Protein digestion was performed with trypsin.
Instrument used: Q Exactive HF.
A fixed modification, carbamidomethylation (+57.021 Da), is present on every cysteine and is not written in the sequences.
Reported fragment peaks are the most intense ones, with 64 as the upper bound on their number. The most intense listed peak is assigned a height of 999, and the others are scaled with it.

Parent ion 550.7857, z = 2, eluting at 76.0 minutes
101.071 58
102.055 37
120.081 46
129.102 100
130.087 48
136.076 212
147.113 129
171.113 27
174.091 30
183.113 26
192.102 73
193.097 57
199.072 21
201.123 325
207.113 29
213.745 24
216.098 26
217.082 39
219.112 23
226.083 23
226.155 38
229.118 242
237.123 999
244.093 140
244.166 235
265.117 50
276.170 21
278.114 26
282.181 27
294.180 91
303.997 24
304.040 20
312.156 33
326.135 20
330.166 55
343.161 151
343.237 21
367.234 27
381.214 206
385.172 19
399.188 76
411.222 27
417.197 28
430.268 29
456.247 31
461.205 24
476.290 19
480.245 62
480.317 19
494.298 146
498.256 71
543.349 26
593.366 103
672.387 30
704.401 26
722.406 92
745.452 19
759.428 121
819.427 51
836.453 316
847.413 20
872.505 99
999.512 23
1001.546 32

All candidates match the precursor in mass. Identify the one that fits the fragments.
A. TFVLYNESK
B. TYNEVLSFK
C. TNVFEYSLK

Best fit: B

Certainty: confident
Assignments:
Imm-E	102.055
Imm-F	120.081
y1-H2O	129.102
y1-NH3	130.087
Imm-Y	136.076
y1	147.113
int(LS-H2O)	183.113
int(LS)	201.123
int(NE-CO)	216.098
int(NE-H2O)	226.083
a2	237.123
int(NE)	244.093
b2	265.117
y2-H2O	276.170
int(YN)	278.114
y2	294.180
int(NEV)	343.161
y3	381.214
int(NEVL)	456.247
y4-H2O	476.290
y4	494.298
y5	593.366
y6-H2O	704.401
y6	722.406
y7-NH3	819.427
y7	836.453
y8	999.512
Probable second peptide in the scan: VEISEISVPK (2+), giving b2 229.118, y2 244.166, y3 343.237, y4 430.268, y5 543.349, y7 759.428, y8 872.505, y9 1001.546